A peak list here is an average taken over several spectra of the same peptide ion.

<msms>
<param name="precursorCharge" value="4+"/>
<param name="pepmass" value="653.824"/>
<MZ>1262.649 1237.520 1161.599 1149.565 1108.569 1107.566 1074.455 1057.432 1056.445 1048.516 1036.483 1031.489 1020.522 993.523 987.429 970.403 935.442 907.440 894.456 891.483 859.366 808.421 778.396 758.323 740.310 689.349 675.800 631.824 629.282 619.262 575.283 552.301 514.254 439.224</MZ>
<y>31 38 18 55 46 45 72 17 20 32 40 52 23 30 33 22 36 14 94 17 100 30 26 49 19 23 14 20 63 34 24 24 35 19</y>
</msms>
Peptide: LTSLHPEIEELLYSQTEN(+0.98)TEHK
Posterior probability: 0.99
Lower-ranked matches: none close
Calculated mass: 2611.2653 Da | Matched intensity: 62% | Backbone bonds with an ion: 13 of 21 | Species: Zea mays
Fragment ions:
y4 514.254
y5 629.282
y6 758.323
y7 859.366
y8 987.429
y9 1074.455
y10 1237.520
y10(2+) 619.262
y11(2+) 675.800
b5 552.301
b7 778.396
b8 891.483
b9 1020.522
b10 1149.565
b10(2+) 575.283
b11 1262.649
b11(2+) 631.824
y6-18 740.310
y8-17 970.403
y9-18 1056.445
y9-17 1057.432
int. TSLH 439.224

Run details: The sample derives from Zea mays. Fragmentation was done with CID.